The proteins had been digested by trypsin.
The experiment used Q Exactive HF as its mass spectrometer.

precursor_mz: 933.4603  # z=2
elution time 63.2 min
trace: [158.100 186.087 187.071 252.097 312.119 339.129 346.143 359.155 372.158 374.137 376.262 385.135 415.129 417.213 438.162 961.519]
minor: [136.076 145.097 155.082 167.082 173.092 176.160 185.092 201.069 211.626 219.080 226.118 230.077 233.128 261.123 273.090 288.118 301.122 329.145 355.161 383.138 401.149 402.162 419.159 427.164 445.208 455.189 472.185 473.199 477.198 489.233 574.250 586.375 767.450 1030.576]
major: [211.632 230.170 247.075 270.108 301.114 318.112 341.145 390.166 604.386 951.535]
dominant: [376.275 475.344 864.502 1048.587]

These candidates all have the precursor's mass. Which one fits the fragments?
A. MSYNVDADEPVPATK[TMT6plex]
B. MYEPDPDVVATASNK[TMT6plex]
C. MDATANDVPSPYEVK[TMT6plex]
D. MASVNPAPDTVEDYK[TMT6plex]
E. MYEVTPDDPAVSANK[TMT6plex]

C
Matched b and y fragment ions: 2 for A, 1 for B, 10 for C, 1 for D and 2 for E.

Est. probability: 0.99
What each peak is:
376.275,y(1)
475.344,y(2)
604.386,y(3)
767.450,y(4)
864.502,y(5)
951.535,y(6)
1048.587,y(7)
247.075,b(2)
318.112,b(3)
419.159,b(4)
586.375,y(3)-H2O
1030.576,y(7)-H2O
401.149,b(4)-H2O
472.185,b(5)-H2O
219.080,a(2)
145.097,int(AT-CO)
155.082,int(AT-H2O)
167.082,int(PS-H2O)
173.092,int(AT)
185.092,int(PS)
186.087,int(AN)
187.071,int(DA)
230.077,int(ND)
233.128,int(PY-CO)
261.123,int(PY)
270.108,int(DAT-H2O)
288.118,int(DAT)
301.114,int(AND)
329.145,int(NDV)
359.155,int(DATA)
372.158,int(PYE-H2O)
390.166,int(PYE)
402.162,int(TAND)
445.208,int(PSPY)
477.198,int(SPYE)
489.233,int(PYEV)
574.250,int(PSPYE)
136.076,immonium Y
230.170,whole tag